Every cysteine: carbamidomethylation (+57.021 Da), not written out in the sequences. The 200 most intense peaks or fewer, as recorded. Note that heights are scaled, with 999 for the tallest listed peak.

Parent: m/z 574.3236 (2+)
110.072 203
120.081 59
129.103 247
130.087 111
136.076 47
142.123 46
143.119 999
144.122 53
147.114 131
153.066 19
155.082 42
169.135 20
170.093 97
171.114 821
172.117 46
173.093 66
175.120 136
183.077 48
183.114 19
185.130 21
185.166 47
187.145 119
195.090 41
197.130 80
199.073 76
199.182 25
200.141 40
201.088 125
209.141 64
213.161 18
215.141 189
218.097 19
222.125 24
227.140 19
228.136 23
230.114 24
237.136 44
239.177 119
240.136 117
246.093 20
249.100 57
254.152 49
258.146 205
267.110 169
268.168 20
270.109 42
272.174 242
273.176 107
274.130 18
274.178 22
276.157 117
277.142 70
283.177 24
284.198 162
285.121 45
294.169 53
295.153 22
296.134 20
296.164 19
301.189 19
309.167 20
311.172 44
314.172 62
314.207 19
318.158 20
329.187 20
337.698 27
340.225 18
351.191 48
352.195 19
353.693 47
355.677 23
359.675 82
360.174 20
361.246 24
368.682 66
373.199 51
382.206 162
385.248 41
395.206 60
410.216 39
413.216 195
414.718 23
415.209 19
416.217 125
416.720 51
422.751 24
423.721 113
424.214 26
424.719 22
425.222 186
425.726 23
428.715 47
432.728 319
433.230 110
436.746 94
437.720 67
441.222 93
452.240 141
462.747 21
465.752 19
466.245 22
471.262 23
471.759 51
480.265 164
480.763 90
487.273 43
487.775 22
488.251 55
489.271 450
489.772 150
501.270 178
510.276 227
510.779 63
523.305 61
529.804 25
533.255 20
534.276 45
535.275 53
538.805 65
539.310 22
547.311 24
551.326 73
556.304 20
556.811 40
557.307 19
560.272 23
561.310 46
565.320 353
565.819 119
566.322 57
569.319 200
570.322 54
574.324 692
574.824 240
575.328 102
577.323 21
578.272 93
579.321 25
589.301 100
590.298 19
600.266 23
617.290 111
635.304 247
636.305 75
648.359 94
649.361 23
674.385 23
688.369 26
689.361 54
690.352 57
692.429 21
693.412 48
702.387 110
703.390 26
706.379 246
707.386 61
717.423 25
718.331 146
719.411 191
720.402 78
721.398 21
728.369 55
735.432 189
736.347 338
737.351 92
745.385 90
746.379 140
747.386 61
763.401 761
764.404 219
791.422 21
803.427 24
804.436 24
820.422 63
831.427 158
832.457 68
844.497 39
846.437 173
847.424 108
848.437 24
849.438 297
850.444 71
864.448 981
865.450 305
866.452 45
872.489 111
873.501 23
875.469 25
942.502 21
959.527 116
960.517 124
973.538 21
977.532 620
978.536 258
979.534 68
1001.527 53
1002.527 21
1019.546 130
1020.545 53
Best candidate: AVLTGHRHEK
How sure: 0.99
Alternative assignments: -
Molecular formula: C49H82N18O14
Share of listed intensity explained: 64%
Protein's organism: Homo sapiens
Observed mass: 1146.633 Da
Order taken from the database: none
Ions assigned: imm. H (110.072), y1-H2O (129.103), y1-NH3 (130.087), a2 (143.119), a2 isotope (144.122), y1 (147.114), b2 (171.114), b2 isotope (172.117), VL-CO internal (185.166), LT-CO internal (187.145), GH internal (195.090), LT-H2O internal (197.130), VL internal (213.161), LT internal (215.141), HE-H2O internal (249.100), y2-H2O (258.146), HE internal (267.110), y2 (276.157), b3 (284.198), HR internal (294.169), TGH internal (296.134), VLT internal (314.207), GHR internal (351.191), GHR internal isotope (352.195), y5^2+ (353.693), y6-H2O^2+ (373.199), y6^2+ (382.206), b4 (385.248), y3-H2O (395.206), y3 (413.216), y7-H2O^2+ (423.721), y7-NH3^2+ (424.214), y7-NH3^2+ isotope (424.719), y7^2+ (432.728), y7^2+ isotope (433.230), b8^2+ (436.746), TGHR internal (452.240), y8-H2O^2+ (480.265), y8-H2O^2+ isotope (480.763), GHRH internal (488.251), y8^2+ (489.271), y8^2+ isotope (489.772), b9^2+ (501.270), y9-H2O^2+ (529.804), y9^2+ (538.805), y9^2+ isotope (539.310), HRHE internal (560.272), parent-H2O^2+ (565.320), parent-H2O^2+ isotope (565.819), parent-H2O^2+ 2nd isotope (566.322), y4 (569.319), y4 isotope (570.322), parent^2+ (574.324), parent^2+ isotope (574.824), parent^2+ 2nd isotope (575.328), y5-H2O (688.369), y5 (706.379), y5 isotope (707.386), b7-H2O (717.423), b7 (735.432), y6-H2O (745.385), y6-NH3 (746.379), y6-NH3 isotope (747.386), y6 (763.401), y6 isotope (764.404), a8 (844.497), y7-H2O (846.437), y7-NH3 (847.424), y7 (864.448), y7 isotope (865.450), y7 2nd isotope (866.452), b8 (872.489), y8-H2O (959.527), a9 (973.538), y8 (977.532), y8 isotope (978.536), y8 2nd isotope (979.534), b9 (1001.527), b9 isotope (1002.527)

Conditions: Taxonomy: Homo sapiens. Fragmentation technique: HCD.